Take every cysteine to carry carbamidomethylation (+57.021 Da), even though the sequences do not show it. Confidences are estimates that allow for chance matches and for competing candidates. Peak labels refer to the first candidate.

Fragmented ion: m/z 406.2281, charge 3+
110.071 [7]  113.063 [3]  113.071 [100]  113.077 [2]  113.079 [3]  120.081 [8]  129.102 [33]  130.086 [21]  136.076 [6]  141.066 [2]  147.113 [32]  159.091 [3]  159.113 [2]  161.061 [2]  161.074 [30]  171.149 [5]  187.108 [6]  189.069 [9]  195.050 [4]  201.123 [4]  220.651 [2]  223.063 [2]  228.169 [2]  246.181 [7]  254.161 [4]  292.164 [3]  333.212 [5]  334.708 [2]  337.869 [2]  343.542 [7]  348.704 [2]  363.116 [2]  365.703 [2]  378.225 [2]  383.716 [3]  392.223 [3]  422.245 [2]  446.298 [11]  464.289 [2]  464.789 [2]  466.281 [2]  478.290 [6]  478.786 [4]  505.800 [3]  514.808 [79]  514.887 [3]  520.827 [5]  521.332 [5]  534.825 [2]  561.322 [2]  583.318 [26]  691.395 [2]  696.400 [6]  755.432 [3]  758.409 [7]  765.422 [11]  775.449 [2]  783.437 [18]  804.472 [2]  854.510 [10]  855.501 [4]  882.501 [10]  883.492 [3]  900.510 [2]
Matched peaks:
* 147.11 = y1 +K
* 246.18 = y2 +V
* 333.21 = y3 +S
* 446.30 = y4 +L
* 561.32 = y5 +D
* 775.45 = y7 +LT
* 466.28 = y8(2+) +R
* 514.81 = y9(2+) +P
* 343.54 = y9(3+)
* 189.07 = b2 +GM
* 129.10 = y1-H2O
* 130.09 = y1-NH3
* 228.17 = y2-H2O
* 505.80 = y9-H2O(2+)
* 161.07 = a2
* 583.32 = PRLTD internal
* 696.40 = PRLTDL internal
Candidates:
1. GMPRLTDLSVK (prob. 0.99)
PTMs: none
Calculated mass: 1215.6645 Da
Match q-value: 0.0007
From protein: Tyrosine-protein kinase Fyn (FYN, P06241)
Protein positions: 249-259
Organism: Homo sapiens
Stretches of unproven order: G1-M2, L5-T6

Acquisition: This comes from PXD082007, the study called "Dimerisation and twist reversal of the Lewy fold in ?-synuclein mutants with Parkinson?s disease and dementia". organism=Homo sapiens. Sample conditions: material: brain; extract: sarkosyl-insoluble fraction; clinical group: Parkinson's disease; method: label-free LC-MS/MS, Q Exactive Plus. Digestion protease: trypsin. How were the ions fragmented? By HCD.